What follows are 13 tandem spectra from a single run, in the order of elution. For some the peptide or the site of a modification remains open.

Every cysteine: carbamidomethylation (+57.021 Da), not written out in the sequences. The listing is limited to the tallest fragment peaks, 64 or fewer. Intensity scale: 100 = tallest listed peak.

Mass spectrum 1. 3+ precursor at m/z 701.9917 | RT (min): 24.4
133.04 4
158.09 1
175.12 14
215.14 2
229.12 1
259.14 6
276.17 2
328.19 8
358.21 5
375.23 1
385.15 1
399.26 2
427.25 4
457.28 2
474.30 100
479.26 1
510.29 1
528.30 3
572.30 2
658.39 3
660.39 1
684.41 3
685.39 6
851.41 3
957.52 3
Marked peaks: 175.12: y1 +R, 957.52: y9, 479.26: y9(2+), 851.41: y16(2+), 158.09: y1-NH3, 572.30: y5-H2O, 385.15: b3-H2O, 215.14: a2, 133.04: immonium C(cam)
Sequence: ELCPEQTSSDPAAQTGEKR
Confidence: 60%
Not ruled out: none of these (prob. 40%)

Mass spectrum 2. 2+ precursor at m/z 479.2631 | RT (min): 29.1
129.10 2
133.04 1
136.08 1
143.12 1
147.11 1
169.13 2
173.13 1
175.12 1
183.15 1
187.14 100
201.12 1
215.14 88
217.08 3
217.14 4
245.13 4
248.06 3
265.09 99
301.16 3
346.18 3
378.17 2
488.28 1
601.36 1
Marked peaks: 147.11: y1 +K, 488.28: y5, 601.36: y6 +L, 129.10: y1-H2O, 201.12: y2-NH3, 133.04: a1
Sequence: CPVLGNVAK
Confidence: 90%
Error: +0.3 ppm; Backbone bonds with an ion: 3 of 8; Species: Dicentrarchus labrax

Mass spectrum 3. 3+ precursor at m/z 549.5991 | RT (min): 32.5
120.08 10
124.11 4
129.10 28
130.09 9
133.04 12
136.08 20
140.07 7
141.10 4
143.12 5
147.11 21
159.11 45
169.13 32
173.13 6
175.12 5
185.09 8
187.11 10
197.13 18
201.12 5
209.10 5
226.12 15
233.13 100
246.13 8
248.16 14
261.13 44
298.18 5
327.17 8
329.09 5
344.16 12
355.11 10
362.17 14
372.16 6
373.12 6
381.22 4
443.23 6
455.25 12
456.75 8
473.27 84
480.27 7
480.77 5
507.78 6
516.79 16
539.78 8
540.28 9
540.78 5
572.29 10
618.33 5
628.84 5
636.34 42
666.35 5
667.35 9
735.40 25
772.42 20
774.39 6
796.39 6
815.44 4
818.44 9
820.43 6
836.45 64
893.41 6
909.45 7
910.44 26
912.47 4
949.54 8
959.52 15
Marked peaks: 147.11: y1 +K, 772.42: y7, 572.29: y10(2+) +YAH, 628.84: y11(2+) +I, 129.10: y1-H2O, 130.09: y1-NH3, 373.12: b3-H2O, 133.04: immonium C(cam), 136.08: immonium Y
Sequence: ETCIYAHPESIAQK
Confidence: 90%
Error: -0.9 ppm; Backbone bonds with an ion: 4 of 13
Probable co-eluting peptide: M(+15.99)LTVYPQTK (2+, m/z 548.79): 248.16: y2, 261.13: b2, 362.17: b3, 473.27: y4, 636.34: y5, 735.40: y6, 836.45: y7, 949.54: y8

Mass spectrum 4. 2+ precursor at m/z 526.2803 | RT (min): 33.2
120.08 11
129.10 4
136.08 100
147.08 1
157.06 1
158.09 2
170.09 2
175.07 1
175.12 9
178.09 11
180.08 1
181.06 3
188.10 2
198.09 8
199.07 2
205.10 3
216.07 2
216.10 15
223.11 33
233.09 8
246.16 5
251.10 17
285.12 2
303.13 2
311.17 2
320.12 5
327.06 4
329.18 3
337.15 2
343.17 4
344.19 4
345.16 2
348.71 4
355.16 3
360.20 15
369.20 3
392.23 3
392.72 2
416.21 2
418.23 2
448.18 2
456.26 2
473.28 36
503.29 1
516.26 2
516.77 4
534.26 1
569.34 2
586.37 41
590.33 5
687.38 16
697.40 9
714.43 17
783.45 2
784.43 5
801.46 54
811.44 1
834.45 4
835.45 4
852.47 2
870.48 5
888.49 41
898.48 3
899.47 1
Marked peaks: 175.12: y1 +R, 246.16: y2 +A, 360.20: y3 +N, 473.28: y4 +L, 586.37: y5 +L, 714.43: y6 +Q, 801.46: y7 +S, 888.49: y8 +S, 251.10: b2 +YS, 158.09: y1-NH3, 343.17: y3-NH3, 456.26: y4-NH3, 569.34: y5-NH3, 697.40: y6-NH3, 783.45: y7-H2O, 784.43: y7-NH3, 392.23: y7-H2O(2+), 392.72: y7-NH3(2+), 870.48: y8-H2O, 233.09: b2-H2O, 320.12: b3-H2O, 448.18: b4-H2O, 223.11: a2, 147.08: internal-SS-CO, 157.06: internal-SS-H2O, 175.07: internal-SS, 188.10: internal-SQ-CO, 198.09: internal-SQ-H2O, 216.10: internal-SQ, 285.12: internal-SSQ-H2O, 303.13: internal-SSQ, 311.17: internal-SQL-H2O, 329.18: internal-SQL, 416.21: internal-SSQL, 136.08: immonium Y
Sequence: YSSQLLNAR
Confidence: 99%
Error: +0.2 ppm; Backbone bonds with an ion: 8 of 8

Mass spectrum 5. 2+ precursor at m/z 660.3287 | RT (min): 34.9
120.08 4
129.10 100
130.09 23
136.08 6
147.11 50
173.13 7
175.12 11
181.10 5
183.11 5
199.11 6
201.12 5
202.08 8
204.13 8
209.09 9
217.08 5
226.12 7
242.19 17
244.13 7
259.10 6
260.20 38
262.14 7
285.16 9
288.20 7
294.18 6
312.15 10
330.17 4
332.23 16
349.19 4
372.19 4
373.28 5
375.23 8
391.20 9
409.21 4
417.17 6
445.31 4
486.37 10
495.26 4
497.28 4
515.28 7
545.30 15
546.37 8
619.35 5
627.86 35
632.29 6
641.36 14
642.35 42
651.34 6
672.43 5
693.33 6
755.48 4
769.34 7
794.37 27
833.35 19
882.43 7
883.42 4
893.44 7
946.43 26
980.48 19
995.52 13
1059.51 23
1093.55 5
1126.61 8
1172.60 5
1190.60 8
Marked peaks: 147.11: y1 +K, 349.19: y3 +MA, 693.33: y6 +SEQ, 794.37: y7 +T, 893.44: y8 +V, 980.48: y9 +S, 1093.55: y10 +I, 1190.60: y11 +P, 129.10: y1-H2O, 130.09: y1-NH3, 201.12: y2-NH3, 1172.60: y11-H2O, 209.09: b2-H2O, 409.21: b4-H2O, 199.11: a2
Sequence: EPISVTSEQMAK
Confidence: 99%
Error: -0.8 ppm; Backbone bonds with an ion: 8 of 11

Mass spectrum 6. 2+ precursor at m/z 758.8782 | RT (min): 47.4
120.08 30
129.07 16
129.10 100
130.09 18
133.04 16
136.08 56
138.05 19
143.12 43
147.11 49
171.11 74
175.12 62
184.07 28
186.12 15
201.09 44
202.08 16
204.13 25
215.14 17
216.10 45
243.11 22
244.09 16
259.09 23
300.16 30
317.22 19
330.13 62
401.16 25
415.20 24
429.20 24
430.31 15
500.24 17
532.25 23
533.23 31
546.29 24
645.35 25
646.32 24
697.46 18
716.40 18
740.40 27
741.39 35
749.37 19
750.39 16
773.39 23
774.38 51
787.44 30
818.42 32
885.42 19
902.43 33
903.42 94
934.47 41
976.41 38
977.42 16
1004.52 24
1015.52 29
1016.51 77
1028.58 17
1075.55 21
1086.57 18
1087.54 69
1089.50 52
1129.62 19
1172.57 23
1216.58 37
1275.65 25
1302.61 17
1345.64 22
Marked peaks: 147.11: y1 +K, 317.22: y3 +AV, 430.31: y4 +L, 697.46: y7 +PAV, 1028.58: y10 +DDT, 1129.62: y11 +T, 202.08: b3 +GSG, 129.10: y1-H2O, 130.09: y1-NH3, 184.07: b3-H2O
Sequence: GSGADTDDTPAVLAVK
Confidence: 90%
Error: +0.1 ppm; Backbone bonds with an ion: 7 of 15; Species: Dicentrarchus labrax

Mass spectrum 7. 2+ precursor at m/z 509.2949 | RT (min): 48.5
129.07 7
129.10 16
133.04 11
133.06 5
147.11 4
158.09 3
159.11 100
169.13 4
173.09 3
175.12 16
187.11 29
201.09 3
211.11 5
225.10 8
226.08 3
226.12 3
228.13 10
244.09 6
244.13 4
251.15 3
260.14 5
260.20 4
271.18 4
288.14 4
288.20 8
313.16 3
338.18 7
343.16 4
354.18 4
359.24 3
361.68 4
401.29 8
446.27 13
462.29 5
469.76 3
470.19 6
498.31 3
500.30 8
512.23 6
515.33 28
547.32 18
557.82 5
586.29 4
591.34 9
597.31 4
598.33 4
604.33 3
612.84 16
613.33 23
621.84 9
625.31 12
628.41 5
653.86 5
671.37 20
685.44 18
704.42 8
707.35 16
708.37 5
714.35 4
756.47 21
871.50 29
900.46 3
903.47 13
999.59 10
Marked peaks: 147.11: y1 +K, 260.20: y2 +L, 462.29: y4 +TT, 591.34: y5 +E, 704.42: y6 +L, 201.09: b2 +EA, 129.10: y1-H2O, 173.09: a2
Sequence: EALLETTLK
Confidence: 90%
Error: -0.1 ppm; Backbone bonds with an ion: 6 of 8; Species: Dicentrarchus labrax
Probable co-eluting peptide: TWSHLPVCTSALR (3+, m/z 509.93): 175.12: y1, 288.14: b2, 288.20: y2, 359.24: y3, 446.27: y4, 512.23: b4, 547.32: y5, 625.31: b5, 707.35: y6, 903.47: y8

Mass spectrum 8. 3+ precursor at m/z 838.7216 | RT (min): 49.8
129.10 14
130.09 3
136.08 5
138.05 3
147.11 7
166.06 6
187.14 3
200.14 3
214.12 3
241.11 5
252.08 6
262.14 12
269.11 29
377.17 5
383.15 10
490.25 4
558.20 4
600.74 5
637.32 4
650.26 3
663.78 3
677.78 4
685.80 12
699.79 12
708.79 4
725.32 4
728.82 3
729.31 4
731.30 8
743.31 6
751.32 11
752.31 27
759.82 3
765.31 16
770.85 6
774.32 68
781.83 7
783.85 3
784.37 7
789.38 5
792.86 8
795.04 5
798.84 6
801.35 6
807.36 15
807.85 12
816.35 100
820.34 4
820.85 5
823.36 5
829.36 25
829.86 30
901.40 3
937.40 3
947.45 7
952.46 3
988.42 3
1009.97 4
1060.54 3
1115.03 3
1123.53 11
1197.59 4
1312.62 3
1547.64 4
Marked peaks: 147.11: y1 +K, 262.14: y2 +D, 377.17: y3 +D, 490.25: y4 +L, 637.32: y5 +F, 947.45: y7 +YF, 1060.54: y8 +I, 1197.59: y9 +H, 1312.62: y10 +D, 789.38: y12(2+) +KH, 952.46: y15(2+) +NPD, 1009.97: y16(2+) +D, 1123.53: y18(2+) +NI, 795.04: y19(3+) +H, 269.11: b2 +MH, 383.15: b3 +N, 725.32: b6 +IDN, 937.40: b8 +PD, 784.37: b13(2+), 129.10: y1-H2O, 130.09: y1-NH3, 1115.03: y18-NH3(2+), 241.11: a2, 136.08: immonium Y
Sequence: MHNIDNPDKHDHIYFFLDDK
Confidence: 99%
Error: -0.2 ppm; Backbone bonds with an ion: 16 of 19

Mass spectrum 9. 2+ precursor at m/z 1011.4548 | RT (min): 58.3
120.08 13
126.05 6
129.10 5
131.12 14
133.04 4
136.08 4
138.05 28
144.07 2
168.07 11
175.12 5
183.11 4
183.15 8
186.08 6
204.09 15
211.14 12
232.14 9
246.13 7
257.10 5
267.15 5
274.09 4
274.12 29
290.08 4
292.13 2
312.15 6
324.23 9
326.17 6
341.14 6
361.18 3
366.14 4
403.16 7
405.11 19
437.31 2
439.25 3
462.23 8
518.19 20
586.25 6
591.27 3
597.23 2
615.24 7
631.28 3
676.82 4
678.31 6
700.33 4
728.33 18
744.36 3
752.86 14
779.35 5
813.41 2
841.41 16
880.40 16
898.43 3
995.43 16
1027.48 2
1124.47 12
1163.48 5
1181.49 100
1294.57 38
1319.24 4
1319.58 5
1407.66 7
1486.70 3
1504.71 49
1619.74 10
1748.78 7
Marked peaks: 175.12: y1 +R, 232.14: y2 +G, 361.18: y3 +E, 462.23: y4 +T, 591.27: y5 +E, 678.31: y6 +S, 779.35: y7 +T, 880.40: y8 +T, 995.43: y9 +D, 1124.47: y10 +E, 1181.49: y11 +G, 1294.57: y12 +L, 1407.66: y13 +L, 1504.71: y14 +P, 752.86: y14(2+), 1619.74: y15 +D, 1748.78: y16 +E, 274.12: b2 +LC, 403.16: b3 +E, 518.19: b4 +D, 615.24: b5 +P, 728.33: b6 +L, 841.41: b7 +L, 898.43: b8 +G, 1027.48: b9 +E, 1163.48: y11-H2O, 1486.70: y14-H2O, 597.23: b5-H2O, 246.13: a2, 700.33: a6, 183.15: internal-PL-CO, 211.14: internal-PL, 290.08: internal-CE, 324.23: internal-PLL, 326.17: internal-DPL, 405.11: internal-CED, 439.25: internal-DPLL, 133.04: immonium C(cam)
Sequence: LCEDPLLGEDTTSETEGR
Confidence: 99%
Error: +2.7 ppm; Backbone bonds with an ion: 16 of 17; Species: Dicentrarchus labrax

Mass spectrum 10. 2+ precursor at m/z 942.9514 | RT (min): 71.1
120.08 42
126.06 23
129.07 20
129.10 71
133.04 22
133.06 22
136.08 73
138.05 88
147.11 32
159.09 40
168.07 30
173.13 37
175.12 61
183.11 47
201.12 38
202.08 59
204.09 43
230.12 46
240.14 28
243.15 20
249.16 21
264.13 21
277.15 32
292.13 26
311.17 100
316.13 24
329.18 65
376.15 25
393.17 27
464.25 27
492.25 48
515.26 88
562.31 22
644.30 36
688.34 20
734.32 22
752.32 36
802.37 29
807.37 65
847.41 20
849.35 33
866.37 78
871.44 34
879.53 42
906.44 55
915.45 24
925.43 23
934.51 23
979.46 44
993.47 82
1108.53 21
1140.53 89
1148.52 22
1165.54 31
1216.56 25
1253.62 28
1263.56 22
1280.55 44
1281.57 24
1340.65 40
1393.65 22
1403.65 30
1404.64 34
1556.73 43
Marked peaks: 175.12: y1 +R, 515.26: y4 +PQD, 644.30: y5 +E, 807.37: y6 +Y, 906.44: y7 +V, 993.47: y8 +S, 1140.53: y9 +F, 1253.62: y10 +L, 1340.65: y11 +S, 1556.73: y13 +SE, 201.12: b2 +VT, 329.18: b4 +GA, 183.11: b2-H2O, 240.14: b3-H2O, 311.17: b4-H2O, 173.13: a2, 129.07: internal-GA, 230.12: internal-TGA, 120.08: immonium F, 136.08: immonium Y
Sequence: VTGASESLFSVYEPQDR
Confidence: 99%
Error: -1.0 ppm; Backbone bonds with an ion: 11 of 16
Probable co-eluting peptide: VTQYLDWINKTM(+15.99)QDN (2+, m/z 942.94): 133.06: y1, 376.15: y3, 492.25: b4, 752.32: y6, 866.37: y7, 979.46: y8, 1165.54: y9, 1280.55: y10, 1393.65: y11

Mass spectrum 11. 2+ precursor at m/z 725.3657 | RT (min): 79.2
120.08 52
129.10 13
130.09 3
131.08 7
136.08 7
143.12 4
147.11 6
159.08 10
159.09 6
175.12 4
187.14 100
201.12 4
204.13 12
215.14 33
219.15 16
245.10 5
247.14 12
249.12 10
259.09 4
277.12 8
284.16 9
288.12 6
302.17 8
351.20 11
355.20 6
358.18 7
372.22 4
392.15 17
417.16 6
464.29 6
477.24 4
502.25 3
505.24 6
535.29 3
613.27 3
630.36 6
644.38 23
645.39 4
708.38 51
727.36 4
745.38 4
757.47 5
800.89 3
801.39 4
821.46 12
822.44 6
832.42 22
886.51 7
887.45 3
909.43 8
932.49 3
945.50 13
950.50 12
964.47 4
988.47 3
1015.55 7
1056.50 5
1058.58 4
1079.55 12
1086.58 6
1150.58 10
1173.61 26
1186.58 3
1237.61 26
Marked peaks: 175.12: y1 +R, 630.36: y5, 745.38: y6 +D, 832.42: y7 +S, 945.50: y8 +L, 1058.58: y9 +L, 1173.61: y10 +D, 277.12: b2 +FE, 392.15: b3 +D, 249.12: a2, 120.08: immonium F
Sequence: FEDLLSDELNVR
Confidence: 99%
Error: +1.5 ppm; Backbone bonds with an ion: 7 of 11

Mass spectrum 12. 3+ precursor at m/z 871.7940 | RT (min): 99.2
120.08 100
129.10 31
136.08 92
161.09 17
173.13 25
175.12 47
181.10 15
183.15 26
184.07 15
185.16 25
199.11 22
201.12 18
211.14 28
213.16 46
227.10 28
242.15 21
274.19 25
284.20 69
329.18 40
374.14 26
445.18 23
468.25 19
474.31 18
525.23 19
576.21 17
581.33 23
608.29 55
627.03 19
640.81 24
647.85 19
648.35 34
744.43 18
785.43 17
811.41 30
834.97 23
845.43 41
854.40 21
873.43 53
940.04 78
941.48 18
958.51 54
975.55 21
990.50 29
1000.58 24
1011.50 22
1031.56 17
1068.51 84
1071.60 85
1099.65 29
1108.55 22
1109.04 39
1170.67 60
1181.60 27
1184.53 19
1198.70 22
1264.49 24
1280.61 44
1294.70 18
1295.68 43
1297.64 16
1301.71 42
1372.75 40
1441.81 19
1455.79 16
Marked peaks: 608.29: y5, 854.40: y7 +M(+15.99)V, 1280.61: y11, 640.81: y11(2+), 201.12: b2 +SL, 329.18: b3 +Q, 129.10: y1-H2O, 173.13: a2, 120.08: immonium F
Sequence: SLQLPEIQLPTIPSEIM(+15.99)VPCFGK
Confidence: 60%
Not ruled out: none of these (prob. 40%)

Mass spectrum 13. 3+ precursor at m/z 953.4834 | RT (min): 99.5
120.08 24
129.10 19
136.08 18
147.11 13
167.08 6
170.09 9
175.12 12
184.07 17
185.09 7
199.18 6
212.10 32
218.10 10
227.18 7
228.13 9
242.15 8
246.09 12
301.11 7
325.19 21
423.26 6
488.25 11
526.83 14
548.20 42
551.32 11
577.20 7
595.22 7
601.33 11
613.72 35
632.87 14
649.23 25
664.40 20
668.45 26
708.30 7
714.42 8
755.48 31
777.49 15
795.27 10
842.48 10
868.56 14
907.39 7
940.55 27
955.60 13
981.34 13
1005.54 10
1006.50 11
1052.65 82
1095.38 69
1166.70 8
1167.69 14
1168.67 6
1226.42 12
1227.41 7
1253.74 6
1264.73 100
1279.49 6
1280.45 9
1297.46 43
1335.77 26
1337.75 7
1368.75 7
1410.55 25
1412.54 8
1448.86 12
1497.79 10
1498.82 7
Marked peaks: 175.12: y1 +R, 668.45: y6, 755.48: y7 +S, 868.56: y8 +L, 955.60: y9 +S, 1052.65: y10 +P, 526.83: y10(2+), 1166.70: y11 +N, 1253.74: y12 +S, 1368.75: y13 +D, 1497.79: y14 +E, 246.09: b2 +NM, 595.22: b5 +DSF, 708.30: b6 +I, 907.39: b8 +QA, 577.20: b5-H2O, 218.10: a2, 120.08: immonium F
Sequence: NMDSFIQAVQQVEDSNPSLSPLALVR
Confidence: 99%
Error: +0.1 ppm; Backbone bonds with an ion: 14 of 25; Species: Dicentrarchus labrax

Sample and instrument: The analysed material came from Dicentrarchus labrax. Recorded for this sample: material: blood serum. The proteins had been digested by trypsin. Instrument | Orbitrap Exploris 480.